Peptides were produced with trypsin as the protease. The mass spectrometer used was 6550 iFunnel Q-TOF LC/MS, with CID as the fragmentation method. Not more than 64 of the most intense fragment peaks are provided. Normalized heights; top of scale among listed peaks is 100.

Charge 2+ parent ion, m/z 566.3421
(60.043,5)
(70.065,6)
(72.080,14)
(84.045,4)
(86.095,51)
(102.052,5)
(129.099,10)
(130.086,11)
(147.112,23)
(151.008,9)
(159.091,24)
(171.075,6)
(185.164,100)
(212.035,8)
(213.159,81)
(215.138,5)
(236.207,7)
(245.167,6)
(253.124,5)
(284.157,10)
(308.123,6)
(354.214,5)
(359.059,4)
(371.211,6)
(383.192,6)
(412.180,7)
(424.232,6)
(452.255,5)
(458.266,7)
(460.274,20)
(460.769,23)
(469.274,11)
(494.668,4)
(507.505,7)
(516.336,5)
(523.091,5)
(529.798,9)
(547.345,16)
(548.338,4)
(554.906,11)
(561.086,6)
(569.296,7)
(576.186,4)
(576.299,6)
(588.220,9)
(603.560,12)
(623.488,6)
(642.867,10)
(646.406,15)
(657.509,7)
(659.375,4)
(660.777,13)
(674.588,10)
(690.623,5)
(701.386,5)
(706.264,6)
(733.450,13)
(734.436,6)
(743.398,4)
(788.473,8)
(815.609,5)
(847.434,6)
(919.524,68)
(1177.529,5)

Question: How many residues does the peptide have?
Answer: Number of residues: 10.

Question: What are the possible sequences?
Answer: {"LVWSVLTSVK": "99%"}

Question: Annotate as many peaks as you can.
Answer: 185.164 -> a2 | 213.159 -> b2 | 919.524 -> y8 | 86.095 -> imm. L/I | 159.091 -> imm. W | 147.112 -> y1 | 460.274 -> y8^2+ | 547.345 -> y5 | 646.406 -> y6 | 72.080 -> imm. V | 733.450 -> y7 | 130.086 -> y1-17 | 215.138 -> internal LT

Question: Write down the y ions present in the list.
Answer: y1, y5, y6, y7 and y8.

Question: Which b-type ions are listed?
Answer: b2.

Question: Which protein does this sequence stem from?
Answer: Acyl-CoA-binding domain-containing protein 4 (L484_007996, W9QKP3, Morus notabilis), residues 286 to 295.

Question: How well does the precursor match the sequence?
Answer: Since the calculated m/z is 566.3422, the error works out to -0.3 ppm.